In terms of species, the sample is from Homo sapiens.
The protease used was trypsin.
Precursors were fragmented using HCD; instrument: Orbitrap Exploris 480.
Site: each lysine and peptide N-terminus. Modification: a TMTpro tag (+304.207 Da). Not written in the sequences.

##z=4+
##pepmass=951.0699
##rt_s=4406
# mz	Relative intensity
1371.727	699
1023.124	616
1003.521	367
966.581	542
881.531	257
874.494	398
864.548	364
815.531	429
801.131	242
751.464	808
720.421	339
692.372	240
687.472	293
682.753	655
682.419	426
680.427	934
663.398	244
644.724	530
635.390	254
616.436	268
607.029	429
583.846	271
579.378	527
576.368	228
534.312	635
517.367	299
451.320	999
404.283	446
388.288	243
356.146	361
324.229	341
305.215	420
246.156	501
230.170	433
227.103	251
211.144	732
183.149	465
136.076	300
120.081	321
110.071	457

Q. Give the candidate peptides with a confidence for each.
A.
#1 VLVAQHDVYKGLLPEELTPLILATQK 0.99

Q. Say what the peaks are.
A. {"110.071": "Imm-H", "136.076": "Imm-Y", "183.149": "internal LP-CO", "211.144": "internal LP", "227.103": "internal PE", "305.215": "tag ion", "324.229": "internal LLP", "356.146": "internal PEE", "404.283": "b1", "451.320": "y1", "517.367": "b2", "534.312": "b7^2", "579.378": "y2", "583.846": "b8^2", "607.029": "b11^3", "616.436": "b3", "644.724": "b12^3", "663.398": "y3-NH3", "680.427": "y3", "682.419": "b13^3", "682.753": "b13^3 isotope", "687.472": "b4", "751.464": "y4", "815.531": "b5", "864.548": "y5", "881.531": "b10^2", "966.581": "b12^2", "1023.124": "b13^2"}

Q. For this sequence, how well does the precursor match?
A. Calculated m/z 951.0732 implies an error of -3.5 ppm.